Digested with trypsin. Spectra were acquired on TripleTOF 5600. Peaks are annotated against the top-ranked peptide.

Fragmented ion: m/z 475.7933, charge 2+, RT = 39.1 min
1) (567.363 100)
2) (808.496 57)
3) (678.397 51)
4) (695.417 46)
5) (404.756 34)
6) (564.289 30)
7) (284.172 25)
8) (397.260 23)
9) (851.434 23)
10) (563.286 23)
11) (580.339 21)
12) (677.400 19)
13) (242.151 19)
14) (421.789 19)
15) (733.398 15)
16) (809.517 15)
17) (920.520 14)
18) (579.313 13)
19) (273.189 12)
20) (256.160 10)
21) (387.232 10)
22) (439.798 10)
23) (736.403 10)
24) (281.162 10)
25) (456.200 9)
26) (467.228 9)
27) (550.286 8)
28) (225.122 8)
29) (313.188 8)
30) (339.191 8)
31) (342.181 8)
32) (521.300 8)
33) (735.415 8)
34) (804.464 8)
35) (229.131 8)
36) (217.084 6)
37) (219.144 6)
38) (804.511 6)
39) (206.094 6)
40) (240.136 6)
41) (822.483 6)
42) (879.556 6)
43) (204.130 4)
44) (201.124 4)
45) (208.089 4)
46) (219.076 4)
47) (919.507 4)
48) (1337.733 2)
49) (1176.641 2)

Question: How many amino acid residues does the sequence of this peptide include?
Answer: 9 amino acid residues.

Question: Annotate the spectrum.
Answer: 242.151 (int. LQ), 284.172 (y2), 313.188 (int. ALQ), 397.260 (y3), 404.756 (y7^2+), 567.363 (y5), 678.397 (y6-NH3), 695.417 (y6), 804.464 (b8), 808.496 (y7), 879.556 (y8)

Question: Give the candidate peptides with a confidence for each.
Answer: AALQGLLHK [99%]

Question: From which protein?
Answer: Trifunctional enzyme subunit beta, mitochondrial (A0A8C7S499), residues 135 to 143; number of other genes with the same peptide: 4.